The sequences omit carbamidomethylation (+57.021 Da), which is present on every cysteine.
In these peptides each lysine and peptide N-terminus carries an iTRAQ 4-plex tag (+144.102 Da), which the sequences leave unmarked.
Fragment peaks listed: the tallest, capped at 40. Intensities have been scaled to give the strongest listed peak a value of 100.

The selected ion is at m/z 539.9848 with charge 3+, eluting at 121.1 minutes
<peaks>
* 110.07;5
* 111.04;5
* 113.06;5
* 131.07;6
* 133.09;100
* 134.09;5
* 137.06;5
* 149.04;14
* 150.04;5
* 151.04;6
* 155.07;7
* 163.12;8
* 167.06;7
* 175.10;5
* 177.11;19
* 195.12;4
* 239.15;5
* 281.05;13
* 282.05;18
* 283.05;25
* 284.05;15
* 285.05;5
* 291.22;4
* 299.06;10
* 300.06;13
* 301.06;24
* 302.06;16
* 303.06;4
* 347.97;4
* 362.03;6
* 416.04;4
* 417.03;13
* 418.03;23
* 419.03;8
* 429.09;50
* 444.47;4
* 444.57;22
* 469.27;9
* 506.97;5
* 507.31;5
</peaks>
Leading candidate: RSNTQRQQIAK
Match confidence: weak
Other possibilities: none
What each peak is:
m/z 291.22: y1+
m/z 301.06: b1+
m/z 444.57: y6++ or b6++

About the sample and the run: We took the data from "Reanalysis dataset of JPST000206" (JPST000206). This sample is of Homo sapiens origin. Conditions of this sample: strain: HCT116; material: cells; extract: IMAC phosphopeptide enrichment; itraq mix: metastatic clone (116, 117) and non-metastatic parent clone (114, 115). Digestion was done with trypsin. The instrument in this experiment was LTQ Orbitrap Velos. Expect fragment mass errors of up to 0.5 m/z.